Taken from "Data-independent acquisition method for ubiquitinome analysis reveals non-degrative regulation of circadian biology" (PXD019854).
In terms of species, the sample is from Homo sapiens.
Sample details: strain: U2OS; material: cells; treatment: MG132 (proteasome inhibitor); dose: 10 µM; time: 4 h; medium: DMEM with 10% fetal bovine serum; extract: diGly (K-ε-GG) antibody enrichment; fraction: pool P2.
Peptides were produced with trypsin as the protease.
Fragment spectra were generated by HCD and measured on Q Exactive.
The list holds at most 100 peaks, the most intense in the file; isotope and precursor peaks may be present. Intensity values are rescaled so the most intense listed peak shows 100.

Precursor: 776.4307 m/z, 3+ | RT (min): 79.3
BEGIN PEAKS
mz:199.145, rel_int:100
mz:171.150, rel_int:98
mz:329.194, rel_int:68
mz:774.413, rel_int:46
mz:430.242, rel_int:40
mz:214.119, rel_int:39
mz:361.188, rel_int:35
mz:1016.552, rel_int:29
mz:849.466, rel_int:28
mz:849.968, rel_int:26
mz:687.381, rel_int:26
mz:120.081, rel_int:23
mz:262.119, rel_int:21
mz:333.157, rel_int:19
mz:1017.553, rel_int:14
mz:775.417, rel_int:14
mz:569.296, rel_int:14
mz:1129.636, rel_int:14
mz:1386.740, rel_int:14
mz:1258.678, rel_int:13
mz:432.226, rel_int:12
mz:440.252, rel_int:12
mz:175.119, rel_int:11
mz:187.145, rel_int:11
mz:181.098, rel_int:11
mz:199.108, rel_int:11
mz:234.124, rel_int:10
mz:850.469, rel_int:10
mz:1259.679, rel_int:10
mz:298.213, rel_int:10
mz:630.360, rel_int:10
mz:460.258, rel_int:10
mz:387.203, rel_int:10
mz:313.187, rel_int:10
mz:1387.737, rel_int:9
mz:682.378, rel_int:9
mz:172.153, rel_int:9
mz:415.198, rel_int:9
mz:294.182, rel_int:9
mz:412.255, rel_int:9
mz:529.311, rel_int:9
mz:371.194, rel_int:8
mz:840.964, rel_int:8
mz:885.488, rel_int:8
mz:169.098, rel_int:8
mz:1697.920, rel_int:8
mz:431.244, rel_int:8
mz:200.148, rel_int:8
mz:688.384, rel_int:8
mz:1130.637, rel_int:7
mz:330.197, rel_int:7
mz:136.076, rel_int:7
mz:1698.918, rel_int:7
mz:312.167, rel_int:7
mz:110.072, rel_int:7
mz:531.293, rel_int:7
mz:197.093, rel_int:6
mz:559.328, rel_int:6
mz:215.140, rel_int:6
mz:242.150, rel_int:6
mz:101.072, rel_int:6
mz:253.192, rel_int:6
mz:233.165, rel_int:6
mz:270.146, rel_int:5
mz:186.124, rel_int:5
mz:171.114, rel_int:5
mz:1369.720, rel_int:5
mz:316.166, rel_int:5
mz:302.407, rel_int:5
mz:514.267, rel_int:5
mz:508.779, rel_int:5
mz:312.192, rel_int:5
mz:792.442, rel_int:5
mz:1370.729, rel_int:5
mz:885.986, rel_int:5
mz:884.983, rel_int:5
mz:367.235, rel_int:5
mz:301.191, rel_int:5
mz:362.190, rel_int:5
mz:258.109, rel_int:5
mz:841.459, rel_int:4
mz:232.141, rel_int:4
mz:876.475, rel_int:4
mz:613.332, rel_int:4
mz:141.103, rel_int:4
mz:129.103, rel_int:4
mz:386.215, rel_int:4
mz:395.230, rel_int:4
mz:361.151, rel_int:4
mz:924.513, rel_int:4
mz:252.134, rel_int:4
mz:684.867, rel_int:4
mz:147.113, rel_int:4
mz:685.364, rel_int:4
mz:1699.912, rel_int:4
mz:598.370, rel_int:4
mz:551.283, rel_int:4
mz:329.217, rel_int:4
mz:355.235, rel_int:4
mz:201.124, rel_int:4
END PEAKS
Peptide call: VVVNFAPTIQEIK[GG]SGTVTPGR, near certain
Modified residues: a diglycine remnant of ubiquitin on K13
Monoisotopic mass: 2326.2645 Da
Precursor mass error: +2.5 ppm
Matched intensity: 90%
Bond coverage: 17 of 20
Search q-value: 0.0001
Organism: Homo sapiens
Observed mass: 2326.270 Da
Matched peaks: 199.145 is b(2); 171.150 is a(2); 329.194 is y(3); 774.413 is y(8); 430.242 is y(4); 214.119 is VN internal; 361.188 is VNF internal; 1016.552 is y(9); 849.466 is b(15)(2+); 849.968 is b(15)(2+) 13C; 687.381 is y(7); 120.081 is imm(F); 262.119 is NF internal; 333.157 is NFA internal; 1017.553 is y(9) 13C; 775.417 is y(8) 13C; 569.296 is PTIQE internal; 1129.636 is y(10); 1386.740 is y(12); 1258.678 is y(11); 432.226 is VNFA internal; 440.252 is PTIQ internal; 175.119 is y(1); 187.145 is TI-CO internal; 181.098 is PT-H2O internal; 199.108 is PT internal; 234.124 is NF-CO internal; 850.469 is b(15)(2+) 13C2; 1259.679 is y(11) 13C; 298.213 is b(3); 630.360 is b(6); 460.258 is VVNF internal; 313.187 is VVN internal; 1387.737 is y(12) 13C; 682.378 is PTIQEI internal; 172.153 is a(2) 13C; 294.182 is PTI-H2O internal; 412.255 is b(4); 529.311 is y(5); 371.194 is IQE internal; 885.488 is y(16)(2+) 13C; 169.098 is AP internal; 1697.920 is b(15); 431.244 is y(4) 13C; 200.148 is b(2) 13C; 688.384 is y(7) 13C; 1130.637 is y(10) 13C; 330.197 is y(3) 13C; 1698.918 is b(15) 13C; 312.167 is y(3)-NH3; 559.328 is b(5); 215.140 is TI internal; 242.150 is IQ internal; 101.072 is imm(Q); 270.146 is APT internal; 186.124 is VN-CO internal; 171.114 is PT-CO internal; 1369.720 is y(12)-NH3; 316.166 is FAP internal; 508.779 is y(9)(2+); 312.192 is PTI internal; 1370.729 is y(12)-NH3 13C; 885.986 is y(16)(2+) 13C2; 884.983 is y(16)(2+); 362.190 is VNF internal 13C; 258.109 is QE internal; 232.141 is y(2); 876.475 is y(16)-NH3(2+); 613.332 is b(6)-NH3; 141.103 is AP-CO internal; 395.230 is b(4)-NH3; 924.513 is b(9)-NH3; 252.134 is APT-H2O internal; 684.867 is y(12)-H2O(2+); 685.364 is y(12)-H2O(2+) 13C; 1699.912 is b(15) 13C2; 201.124 is TV internal